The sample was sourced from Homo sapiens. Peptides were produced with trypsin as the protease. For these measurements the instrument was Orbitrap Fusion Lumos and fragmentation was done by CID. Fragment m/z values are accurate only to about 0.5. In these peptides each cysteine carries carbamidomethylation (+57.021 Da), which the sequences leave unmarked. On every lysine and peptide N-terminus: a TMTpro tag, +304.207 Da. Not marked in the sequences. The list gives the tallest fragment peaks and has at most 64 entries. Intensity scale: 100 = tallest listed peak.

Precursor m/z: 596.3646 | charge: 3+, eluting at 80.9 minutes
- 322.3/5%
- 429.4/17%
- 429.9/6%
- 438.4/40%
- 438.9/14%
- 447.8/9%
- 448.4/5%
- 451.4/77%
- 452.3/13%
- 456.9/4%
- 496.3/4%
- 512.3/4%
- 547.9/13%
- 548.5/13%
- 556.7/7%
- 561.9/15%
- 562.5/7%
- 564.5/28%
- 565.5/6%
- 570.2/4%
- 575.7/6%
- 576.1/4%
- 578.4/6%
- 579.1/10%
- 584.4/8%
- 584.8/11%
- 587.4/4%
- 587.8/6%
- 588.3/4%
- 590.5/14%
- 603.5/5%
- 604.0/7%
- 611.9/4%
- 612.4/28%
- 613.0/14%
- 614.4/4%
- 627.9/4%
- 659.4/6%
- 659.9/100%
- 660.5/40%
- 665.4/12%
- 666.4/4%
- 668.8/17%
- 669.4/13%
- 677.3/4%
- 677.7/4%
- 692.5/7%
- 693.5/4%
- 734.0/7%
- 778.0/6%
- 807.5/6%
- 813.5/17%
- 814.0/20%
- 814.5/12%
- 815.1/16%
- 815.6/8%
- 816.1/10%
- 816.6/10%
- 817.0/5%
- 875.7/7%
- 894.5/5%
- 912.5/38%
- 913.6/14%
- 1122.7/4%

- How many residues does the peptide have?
  It has 10 residues.

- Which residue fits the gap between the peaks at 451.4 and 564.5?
  The step is 113.1; leucine or isoleucine (L/I) has residue mass 113.1 and matches it.

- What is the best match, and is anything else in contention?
  YIETTPLTIK (prob. 99%)

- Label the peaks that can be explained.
  y1: 451.4
y2: 564.5
y3: 665.4
y5: 875.7
y5++: 438.4
y9++: 660.5
b5: 912.5
b5++: 456.9
b7: 1122.7
b7++: 561.9
b8++: 612.4
b9++: 668.8
y5-H2O++: 429.4
b3-H2O: 692.5
b5-H2O: 894.5
b5-H2O++: 447.8
b9-H2O++: 659.9
precursor-H2O+++: 590.5
y1 M+1: 452.3
y2 M+1: 565.5
y3 M+1: 666.4
b3-H2O M+1: 693.5
b5 M+1: 913.6

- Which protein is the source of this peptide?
  Zinc finger protein 638 (ZNF638, Q14966), residues 731 to 740.

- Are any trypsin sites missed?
  The peptide contains none.